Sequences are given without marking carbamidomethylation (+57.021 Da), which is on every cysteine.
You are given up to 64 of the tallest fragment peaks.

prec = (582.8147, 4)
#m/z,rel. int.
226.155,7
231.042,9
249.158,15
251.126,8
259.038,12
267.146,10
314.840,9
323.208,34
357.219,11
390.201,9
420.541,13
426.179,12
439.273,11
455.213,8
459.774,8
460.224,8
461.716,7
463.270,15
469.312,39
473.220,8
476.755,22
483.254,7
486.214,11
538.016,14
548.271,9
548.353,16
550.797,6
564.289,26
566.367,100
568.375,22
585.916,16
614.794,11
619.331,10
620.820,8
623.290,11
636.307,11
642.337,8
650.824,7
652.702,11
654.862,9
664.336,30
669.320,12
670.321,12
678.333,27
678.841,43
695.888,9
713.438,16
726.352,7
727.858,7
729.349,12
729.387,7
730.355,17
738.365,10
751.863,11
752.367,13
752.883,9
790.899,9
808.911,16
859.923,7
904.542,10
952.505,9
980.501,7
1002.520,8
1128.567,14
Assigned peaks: 226.155 [y(2)-H2O] | 323.208 [KPP internal] | 357.219 [y(6)²⁺] | 455.213 [b(4)-H2O] | 469.312 [y(4)] | 473.220 [b(4)] | 566.367 [y(5)] | 669.320 [b(12)-H2O²⁺] | 678.333 [b(12)²⁺] | 713.438 [y(6)] | 751.863 [b(13)²⁺] | 752.367 [b(13)²⁺+i]
Proposed peptides:
#1 CSKPPCVSRPSVFIFPPKPK | 0.90
PTMs: only the fixed ones
Chemical formula: C107H170N28O26S2
Precursor mass error: +0.6 ppm
Backbone bonds with an ion: 6 of 19
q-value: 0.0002
Measured neutral mass: 2327.230 Da
Order taken from the database: C1-P4, P5-V12, P17-K20

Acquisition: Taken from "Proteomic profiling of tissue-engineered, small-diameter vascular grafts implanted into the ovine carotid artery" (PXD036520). Taxon: Ovis aries. enzyme=trypsin. Measured on timsTOF Pro.